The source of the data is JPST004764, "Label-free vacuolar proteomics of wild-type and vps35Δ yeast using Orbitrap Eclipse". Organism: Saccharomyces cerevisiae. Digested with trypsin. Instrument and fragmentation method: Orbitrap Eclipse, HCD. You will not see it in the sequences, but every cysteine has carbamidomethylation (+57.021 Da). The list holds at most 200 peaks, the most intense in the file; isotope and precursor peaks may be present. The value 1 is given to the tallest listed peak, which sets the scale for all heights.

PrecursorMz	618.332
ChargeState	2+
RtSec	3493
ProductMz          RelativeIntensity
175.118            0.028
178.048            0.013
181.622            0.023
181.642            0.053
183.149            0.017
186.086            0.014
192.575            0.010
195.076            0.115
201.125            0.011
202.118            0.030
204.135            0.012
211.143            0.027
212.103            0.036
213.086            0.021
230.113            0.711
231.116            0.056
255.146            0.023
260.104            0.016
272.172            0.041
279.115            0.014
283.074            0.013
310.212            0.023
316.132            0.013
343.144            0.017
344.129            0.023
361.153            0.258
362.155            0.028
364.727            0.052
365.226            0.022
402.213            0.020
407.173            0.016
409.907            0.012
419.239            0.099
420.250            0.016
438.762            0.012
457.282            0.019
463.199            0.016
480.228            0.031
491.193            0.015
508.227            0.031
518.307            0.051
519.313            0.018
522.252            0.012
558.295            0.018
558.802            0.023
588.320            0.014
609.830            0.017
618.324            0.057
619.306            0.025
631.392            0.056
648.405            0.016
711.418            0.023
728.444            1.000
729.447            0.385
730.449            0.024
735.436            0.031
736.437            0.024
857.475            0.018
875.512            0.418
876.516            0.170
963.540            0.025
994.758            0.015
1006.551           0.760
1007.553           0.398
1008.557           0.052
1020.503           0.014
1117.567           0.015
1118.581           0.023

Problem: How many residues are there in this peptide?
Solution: 10 residues.

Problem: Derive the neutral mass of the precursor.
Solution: It is 1234.649 Da, since (m/z − 1.00728) × 2 gives that value.

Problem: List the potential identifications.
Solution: TQMFPLVFPR (0.99)

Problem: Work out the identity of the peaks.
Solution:
728.444 y6
1006.551 y8
230.113 b2
875.512 y7
1007.553 y8 isotope
729.447 y6 isotope
361.153 b3
876.516 y7 isotope
419.239 y3
631.392 y5
231.116 b2 isotope
1008.557 y8 2nd isotope
364.727 y6 2+
518.307 y4
272.172 y2
212.103 b2-H2O
480.228 a4
508.227 b4
202.118 a2
175.118 y1
362.155 b3 isotope
211.143 int(PL)
730.449 y6 2nd isotope
711.418 y6-NH3
344.129 b3-NH3
310.212 int(PLV)
255.146 y2-NH3
365.226 y6 2+ isotope
213.086 b2-NH3
402.213 y3-NH3
457.282 int(FPLV)
519.313 y4 isotope
183.149 int(PL-CO)
343.144 b3-H2O
407.173 int(QMF)
260.104 int(QM)
491.193 b4-NH3
279.115 int(MF)